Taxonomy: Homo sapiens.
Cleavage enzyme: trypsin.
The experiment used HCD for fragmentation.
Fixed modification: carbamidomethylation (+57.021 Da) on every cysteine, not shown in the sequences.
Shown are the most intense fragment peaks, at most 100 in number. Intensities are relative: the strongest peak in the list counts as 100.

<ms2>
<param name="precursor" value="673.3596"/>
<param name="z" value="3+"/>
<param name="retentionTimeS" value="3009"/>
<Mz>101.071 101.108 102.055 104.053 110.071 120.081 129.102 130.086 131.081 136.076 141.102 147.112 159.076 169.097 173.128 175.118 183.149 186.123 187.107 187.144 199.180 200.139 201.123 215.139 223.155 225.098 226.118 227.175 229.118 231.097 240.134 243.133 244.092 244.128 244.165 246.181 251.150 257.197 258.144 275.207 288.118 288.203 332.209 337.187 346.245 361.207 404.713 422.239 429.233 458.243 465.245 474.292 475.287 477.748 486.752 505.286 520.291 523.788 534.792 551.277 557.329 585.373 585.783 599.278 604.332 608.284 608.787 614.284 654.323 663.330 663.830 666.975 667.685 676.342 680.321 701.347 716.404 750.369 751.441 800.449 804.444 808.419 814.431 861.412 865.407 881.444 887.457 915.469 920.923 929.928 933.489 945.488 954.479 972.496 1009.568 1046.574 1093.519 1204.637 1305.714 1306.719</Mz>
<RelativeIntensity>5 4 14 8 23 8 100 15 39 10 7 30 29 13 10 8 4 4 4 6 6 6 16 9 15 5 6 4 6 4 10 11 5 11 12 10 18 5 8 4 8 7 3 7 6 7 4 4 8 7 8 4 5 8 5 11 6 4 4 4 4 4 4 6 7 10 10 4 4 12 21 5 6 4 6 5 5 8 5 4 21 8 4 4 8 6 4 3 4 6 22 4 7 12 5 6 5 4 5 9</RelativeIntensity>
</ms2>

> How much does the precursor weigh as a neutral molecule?
Multiplying (m/z − 1.00728) by 3 gives a neutral mass of 2017.057 Da.

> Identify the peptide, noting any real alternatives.
KKVDDDLGTIESLEEAKK (confidence 99%)

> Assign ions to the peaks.
147.112 y1+; 275.207 y2+; 346.245 y3+; 475.287 y4+; 604.332 y5+; 804.444 y7+; 933.489 y8+; 1046.574 y9+; 523.788 y9++; 1204.637 y11+; 881.444 y16++; 945.488 y17++; 257.197 b2+; 129.102 b2++; 701.347 b6+; 814.431 b7+; 972.496 b9+; 486.752 b9++; 130.086 y1-NH3+; 915.469 y8-H2O+; 458.243 y8-H2O++; 954.479 b9-H2O+; 477.748 b9-H2O++; 101.108 a1+; 667.685 prec-NH3+++; 102.055 imm E